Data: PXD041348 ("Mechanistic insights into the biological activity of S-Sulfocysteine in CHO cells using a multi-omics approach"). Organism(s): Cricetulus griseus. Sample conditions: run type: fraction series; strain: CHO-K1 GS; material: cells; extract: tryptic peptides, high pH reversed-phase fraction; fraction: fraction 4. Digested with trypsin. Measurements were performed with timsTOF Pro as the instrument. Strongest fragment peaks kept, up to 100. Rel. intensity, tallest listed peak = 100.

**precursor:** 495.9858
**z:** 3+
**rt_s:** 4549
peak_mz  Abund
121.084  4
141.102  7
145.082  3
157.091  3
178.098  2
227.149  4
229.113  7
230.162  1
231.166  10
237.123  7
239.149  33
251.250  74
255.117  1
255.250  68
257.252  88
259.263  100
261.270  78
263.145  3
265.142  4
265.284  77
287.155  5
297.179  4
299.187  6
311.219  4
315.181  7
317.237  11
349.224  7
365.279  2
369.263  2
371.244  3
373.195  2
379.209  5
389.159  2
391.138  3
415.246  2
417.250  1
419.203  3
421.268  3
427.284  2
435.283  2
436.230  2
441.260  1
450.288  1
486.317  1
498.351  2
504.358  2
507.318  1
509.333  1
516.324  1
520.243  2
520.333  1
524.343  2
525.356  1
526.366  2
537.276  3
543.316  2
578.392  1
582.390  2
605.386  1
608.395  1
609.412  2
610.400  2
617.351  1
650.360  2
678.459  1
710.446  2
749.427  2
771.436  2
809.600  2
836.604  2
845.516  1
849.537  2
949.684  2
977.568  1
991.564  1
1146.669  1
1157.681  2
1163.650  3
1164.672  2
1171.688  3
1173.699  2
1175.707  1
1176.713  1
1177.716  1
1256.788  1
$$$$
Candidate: [TMTpro]-K[TMTpro]VITFNR - probable, 90%
Explained intensity: 3% | Bond coverage: 5 of 6 | Precursor neutral mass: 1484.936 Da
What each peak is: 145.082 is y2^2 | 436.230 is y3 | 537.276 is y4 | 650.360 is y5 | 749.427 is y6 | 369.263 is b1^2 | 419.203 is y3-17 | 520.243 is y4-17